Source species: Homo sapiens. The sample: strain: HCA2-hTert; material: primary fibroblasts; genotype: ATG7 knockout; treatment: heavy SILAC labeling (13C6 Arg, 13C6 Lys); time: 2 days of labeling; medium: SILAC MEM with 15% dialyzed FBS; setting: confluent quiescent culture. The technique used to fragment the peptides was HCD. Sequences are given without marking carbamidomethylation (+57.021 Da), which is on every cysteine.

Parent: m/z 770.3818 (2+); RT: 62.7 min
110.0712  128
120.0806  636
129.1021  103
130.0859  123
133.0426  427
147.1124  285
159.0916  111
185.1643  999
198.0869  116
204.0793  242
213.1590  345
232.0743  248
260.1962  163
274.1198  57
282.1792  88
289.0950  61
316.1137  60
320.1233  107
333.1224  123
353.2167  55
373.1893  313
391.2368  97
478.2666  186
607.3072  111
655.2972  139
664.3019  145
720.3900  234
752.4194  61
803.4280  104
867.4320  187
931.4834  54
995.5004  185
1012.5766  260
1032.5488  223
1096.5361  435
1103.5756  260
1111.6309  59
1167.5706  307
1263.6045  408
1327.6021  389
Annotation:
  147.1124 y1 +K
  260.1962 y2 +I
  391.2368 y3 +M
  478.2666 y4 +S
  607.3072 y5 +E
  720.3900 y6 +L
  867.4320 y7 +M[Oxidation]
  1096.5361 y9 +TQ
  1167.5706 y10 +A
  1327.6021 y11 +C
  664.3019 y11²⁺
  213.1590 b2 +VI
  373.1893 b3 +C
  129.1021 y1-H2O
  130.0859 y1-NH3
  803.4280 y7-CH4SO
  931.4834 y8-CH4SO
  1103.5756 y10-CH4SO
  1263.6045 y11-CH4SO
  655.2972 y11-H2O²⁺
  185.1643 a2
  204.0793 internal CA-CO
  232.0743 internal CA
  274.1198 internal IC
  333.1224 internal CAT
  133.0426 imm C(cam)
Interpretation: VICATQM[Oxidation]LESMIK
Estimated confidence: 0.99
Mods: oxidation on M7
Mass error: -1.0 ppm
Explained intensity: 75%
Cleavages seen: 10 of 12
Protein match: Pyruvate kinase PKM (PKM, P14618)
Residues: 324-336
Order not shown by the fragments: V1-I2, T5-Q6